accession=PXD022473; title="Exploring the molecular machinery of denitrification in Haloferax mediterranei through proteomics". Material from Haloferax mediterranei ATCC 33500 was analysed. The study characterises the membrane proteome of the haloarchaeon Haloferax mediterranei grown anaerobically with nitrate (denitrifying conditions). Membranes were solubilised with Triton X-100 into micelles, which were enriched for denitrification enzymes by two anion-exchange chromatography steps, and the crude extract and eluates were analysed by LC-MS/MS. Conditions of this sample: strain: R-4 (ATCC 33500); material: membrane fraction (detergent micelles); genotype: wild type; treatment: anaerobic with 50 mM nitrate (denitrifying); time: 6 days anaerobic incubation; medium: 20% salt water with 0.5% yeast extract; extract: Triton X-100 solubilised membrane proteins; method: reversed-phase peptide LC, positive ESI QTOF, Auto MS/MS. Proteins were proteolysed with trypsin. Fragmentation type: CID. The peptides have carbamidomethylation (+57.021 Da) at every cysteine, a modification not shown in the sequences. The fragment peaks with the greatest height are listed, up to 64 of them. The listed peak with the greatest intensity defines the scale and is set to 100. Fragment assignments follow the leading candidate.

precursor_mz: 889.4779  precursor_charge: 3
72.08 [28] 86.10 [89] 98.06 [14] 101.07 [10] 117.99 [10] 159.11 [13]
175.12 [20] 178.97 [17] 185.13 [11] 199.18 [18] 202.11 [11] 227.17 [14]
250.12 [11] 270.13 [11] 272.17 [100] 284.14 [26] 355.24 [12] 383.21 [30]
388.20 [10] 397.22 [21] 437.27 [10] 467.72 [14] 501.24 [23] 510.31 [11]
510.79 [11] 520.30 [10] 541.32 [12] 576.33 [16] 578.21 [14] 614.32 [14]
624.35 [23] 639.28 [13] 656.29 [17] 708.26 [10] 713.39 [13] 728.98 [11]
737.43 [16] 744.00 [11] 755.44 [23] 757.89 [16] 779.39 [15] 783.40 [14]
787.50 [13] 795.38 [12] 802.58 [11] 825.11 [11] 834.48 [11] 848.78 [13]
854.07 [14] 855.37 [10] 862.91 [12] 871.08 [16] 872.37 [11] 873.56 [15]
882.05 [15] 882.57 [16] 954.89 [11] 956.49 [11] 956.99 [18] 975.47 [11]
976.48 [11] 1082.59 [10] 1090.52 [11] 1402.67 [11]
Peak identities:
175.12  y1 +R
272.17  y2 +P
501.24  y4 +ND
614.32  y5 +I
713.39  y6 +V
1402.67  y12
956.49  y16^2+
227.17  b2 +II
541.32  b4 +QW
755.44  b6 +TI
624.35  b5-H2O
737.43  b6-H2O
834.48  b7-H2O
199.18  a2
397.22  internal IPW
510.31  internal IPWI
72.08  immonium V
86.10  immonium L/I
101.07  immonium Q
Interpretation: IIQWTIPWIIANQNDFVINDPR - probable, 90%
Calculated mass: 2665.4017 Da
Precursor error: +3.8 ppm
Cleavages seen: 9 of 21
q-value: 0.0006